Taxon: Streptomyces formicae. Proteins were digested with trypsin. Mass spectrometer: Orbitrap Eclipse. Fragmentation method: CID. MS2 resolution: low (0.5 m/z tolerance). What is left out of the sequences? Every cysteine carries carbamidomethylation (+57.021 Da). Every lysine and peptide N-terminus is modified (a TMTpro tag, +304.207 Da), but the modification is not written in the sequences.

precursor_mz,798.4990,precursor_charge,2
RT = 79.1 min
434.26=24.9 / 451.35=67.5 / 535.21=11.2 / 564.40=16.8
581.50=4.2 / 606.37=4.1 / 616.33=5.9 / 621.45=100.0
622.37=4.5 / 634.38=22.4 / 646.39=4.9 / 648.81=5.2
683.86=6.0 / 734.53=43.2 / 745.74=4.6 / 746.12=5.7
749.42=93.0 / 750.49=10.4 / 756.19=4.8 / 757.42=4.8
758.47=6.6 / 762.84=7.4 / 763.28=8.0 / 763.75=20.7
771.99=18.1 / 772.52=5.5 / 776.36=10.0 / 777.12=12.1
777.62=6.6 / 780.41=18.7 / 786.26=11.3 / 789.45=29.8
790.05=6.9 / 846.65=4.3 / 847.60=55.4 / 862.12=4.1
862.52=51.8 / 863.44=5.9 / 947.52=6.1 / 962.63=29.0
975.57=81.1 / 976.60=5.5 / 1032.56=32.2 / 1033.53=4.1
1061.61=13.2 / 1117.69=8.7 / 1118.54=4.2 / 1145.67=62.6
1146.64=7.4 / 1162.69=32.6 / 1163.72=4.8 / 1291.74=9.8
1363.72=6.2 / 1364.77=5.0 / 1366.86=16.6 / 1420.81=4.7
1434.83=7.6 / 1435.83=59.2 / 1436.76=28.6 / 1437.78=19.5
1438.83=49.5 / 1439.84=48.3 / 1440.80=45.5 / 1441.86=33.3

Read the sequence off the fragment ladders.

Precursor m/z 798.4990 at 2+ works out to 1594.983 Da neutral mass.

Reading the y ions from the C-terminus, with water plus a proton (19.018) as the start:
y1 451.35: +432.33 = K(+304.21)
y2 564.40: +113.05 = L/I
y3 621.45: +57.05 = G
y4 734.53: +113.08 = L/I
y5 847.60: +113.07 = L/I
y6 962.63: +115.03 = D
y7 1061.61: +98.98 = V
y8 1162.69: +101.08 = T
The gap from the last y ion to the whole peptide (MH+) is 433.30, which corresponds to E with the terminal +304.21

In the b series, reading runs from the N-terminus and begins at a proton (1.007):
b1 434.26: +433.25 = E with the terminal +304.21
b2 535.21: +100.95 = T
b3 634.38: +99.17 = V
b4 749.42: +115.04 = D
b5 862.52: +113.10 = L/I
b6 975.57: +113.05 = L/I
b7 1032.56: +56.99 = G
b8 1145.67: +113.11 = L/I
End of the b ladder to MH+ - H2O: 432.31 = K(+304.21)

It matches ETVDIIGIK, which is 1594.979 Da by calculation. The ladders do not distinguish L from I.

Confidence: high, 99%
Ion assignments: y1 +K 451.35; y2 +I 564.40; y3 +G 621.45; y4 +I 734.53; y5 +I 847.60; y6 +D 962.63; y7 +V 1061.61; y8 +T 1162.69; b1 +E 434.26; b2 +T 535.21; b3 +V 634.38; b4 +D 749.42; b5 +I 862.52; b6 +I 975.57; b7 +G 1032.56; b8 +I 1145.67; b3-18 616.33; a3 606.37; a6 947.52; a8 1117.69; precursor-18^2 789.45; y3 isotope 622.37; b4 isotope 750.49; b5 isotope 863.44; b6 isotope 976.60; b7 isotope 1033.53; b8 isotope 1146.64; y8 isotope 1163.72